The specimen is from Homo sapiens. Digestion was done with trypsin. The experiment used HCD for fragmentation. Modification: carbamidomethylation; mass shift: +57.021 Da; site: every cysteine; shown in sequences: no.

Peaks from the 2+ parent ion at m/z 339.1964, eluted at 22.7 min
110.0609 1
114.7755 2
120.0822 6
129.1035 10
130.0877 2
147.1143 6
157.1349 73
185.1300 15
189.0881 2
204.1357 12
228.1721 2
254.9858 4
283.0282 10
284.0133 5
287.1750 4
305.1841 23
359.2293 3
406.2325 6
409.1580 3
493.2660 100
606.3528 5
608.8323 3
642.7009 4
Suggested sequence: ALSTTGK
Est. probability: 99%
Could also be: none close
PTMs: none
Formula: C28H52N8O11
Precursor mass error: +4.0 ppm
Matched intensity: 86%
Backbone bonds with an ion: 6 of 6
Source protein: Tubulin monoglycylase TTLL3 (TTLL3, Q9Y4R7)
Residues: 604-610
Observed mass: 676.378 Da
Stretches of unproven order: none
Assignments:
110.0609 1 unassigned
114.7755 2 unassigned
120.0822 6 unassigned
129.1035 10 y_1-H2O
130.0877 2 y_1-NH3
147.1143 6 y_1
157.1349 73 a_2
185.1300 15 b_2
189.0881 2 ST internal
204.1357 12 y_2
228.1721 2 unassigned
254.9858 4 unassigned
283.0282 10 unassigned
284.0133 5 unassigned
287.1750 4 y_3-H2O
305.1841 23 y_3
359.2293 3 unassigned
406.2325 6 y_4
409.1580 3 unassigned
493.2660 100 y_5
606.3528 5 y_6
608.8323 3 unassigned
642.7009 4 unassigned